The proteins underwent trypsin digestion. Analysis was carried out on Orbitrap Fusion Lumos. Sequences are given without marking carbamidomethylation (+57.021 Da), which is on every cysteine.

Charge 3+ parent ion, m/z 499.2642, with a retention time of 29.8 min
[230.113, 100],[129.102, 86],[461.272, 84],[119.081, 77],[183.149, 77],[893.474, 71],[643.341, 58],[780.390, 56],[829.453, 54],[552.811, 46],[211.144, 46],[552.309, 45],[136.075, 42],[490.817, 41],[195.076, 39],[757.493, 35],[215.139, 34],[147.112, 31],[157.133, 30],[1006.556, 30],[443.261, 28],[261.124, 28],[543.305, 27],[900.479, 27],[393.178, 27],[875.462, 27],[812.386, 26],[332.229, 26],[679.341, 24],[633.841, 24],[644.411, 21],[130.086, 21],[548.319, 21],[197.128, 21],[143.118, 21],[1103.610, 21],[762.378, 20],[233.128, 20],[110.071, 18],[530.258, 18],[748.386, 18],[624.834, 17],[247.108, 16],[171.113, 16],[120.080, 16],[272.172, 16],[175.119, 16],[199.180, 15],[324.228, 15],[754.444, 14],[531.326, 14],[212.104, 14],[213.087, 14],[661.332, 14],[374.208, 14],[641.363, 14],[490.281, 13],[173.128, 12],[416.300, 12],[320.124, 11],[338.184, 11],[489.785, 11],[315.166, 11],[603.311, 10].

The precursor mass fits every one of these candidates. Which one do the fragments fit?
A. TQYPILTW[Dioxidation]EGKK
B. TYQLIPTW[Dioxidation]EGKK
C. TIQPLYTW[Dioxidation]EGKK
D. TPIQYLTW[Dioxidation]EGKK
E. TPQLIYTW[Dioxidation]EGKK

Choose A, TQYPILTW[Dioxidation]EGKK.

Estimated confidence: 90%
Interpreted peaks:
mz,ion
129.102,y1-H2O+
130.086,y1-NH3+
136.075,imm. Y
147.112,y1+
183.149,int PI-CO
197.128,int LT-H2O
211.144,int PI
212.104,b2-H2O+
213.087,b2-NH3+
215.139,int LT
230.113,b2+
233.128,int YP-CO
261.124,int YP
315.166,int EGK
320.124,int TW[Dioxidation]
324.228,int PIL
332.229,y3+
374.208,int YPI
393.178,b3+
443.261,y4-H2O+
461.272,y4+
543.305,y9-H2O++
552.309,y9++
552.811,y9++ isotope
603.311,b5+
624.834,y10-H2O++
633.841,y10++
643.341,int PILTW[Dioxidation]
661.332,y5-H2O+
679.341,y5+
762.378,y6-H2O+
780.390,y6+
875.462,y7-H2O+
893.474,y7+
1006.556,y8+
1103.610,y9+